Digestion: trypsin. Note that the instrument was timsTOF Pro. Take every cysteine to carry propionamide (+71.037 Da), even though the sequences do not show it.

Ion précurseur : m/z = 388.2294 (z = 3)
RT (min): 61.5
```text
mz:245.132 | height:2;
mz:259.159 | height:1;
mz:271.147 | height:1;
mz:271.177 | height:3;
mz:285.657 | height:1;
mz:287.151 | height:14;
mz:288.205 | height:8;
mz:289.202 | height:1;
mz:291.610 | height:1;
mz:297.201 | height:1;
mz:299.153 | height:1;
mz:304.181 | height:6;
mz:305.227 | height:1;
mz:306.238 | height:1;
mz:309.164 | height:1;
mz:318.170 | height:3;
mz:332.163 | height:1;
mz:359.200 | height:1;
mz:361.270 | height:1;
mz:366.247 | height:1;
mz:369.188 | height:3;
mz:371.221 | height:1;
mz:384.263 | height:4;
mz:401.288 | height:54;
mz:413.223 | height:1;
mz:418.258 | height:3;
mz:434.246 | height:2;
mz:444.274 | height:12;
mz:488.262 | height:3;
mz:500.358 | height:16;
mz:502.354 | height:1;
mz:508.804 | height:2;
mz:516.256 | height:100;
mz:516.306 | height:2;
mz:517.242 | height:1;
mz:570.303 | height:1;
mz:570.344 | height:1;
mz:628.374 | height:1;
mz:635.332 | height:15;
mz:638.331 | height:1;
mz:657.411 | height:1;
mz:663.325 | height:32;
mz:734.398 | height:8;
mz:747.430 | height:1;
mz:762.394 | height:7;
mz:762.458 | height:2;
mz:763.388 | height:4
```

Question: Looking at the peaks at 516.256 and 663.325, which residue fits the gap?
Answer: The gap is 147.069, which matches phenylalanine (F), residue mass 147.068.

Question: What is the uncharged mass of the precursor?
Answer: 1161.666 Da, calculated as (m/z − 1.00728) × 3.

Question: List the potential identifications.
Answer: FRPDFVLIR (confident)

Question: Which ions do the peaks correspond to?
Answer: 516.256 [b4], 401.288 [y3], 663.325 [b5], 500.358 [y4], 635.332 [a5], 287.151 [b2-17], 288.205 [y2], 734.398 [a6], 762.394 [b6], 304.181 [b2], 384.263 [y3-17], 271.177 [y2-17], 369.188 [internal RPD], 488.262 [a4], 762.458 [y6], 332.163 [b5(2+)]

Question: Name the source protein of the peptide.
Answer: Synapsin-2 (SYN2, Q92777), residues 178 to 186.

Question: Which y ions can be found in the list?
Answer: y2, y3, y4 and y6.

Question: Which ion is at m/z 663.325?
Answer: The identity of the m/z 663.325 peak is b5: the first 5 residues (FRPDF), charge 1+.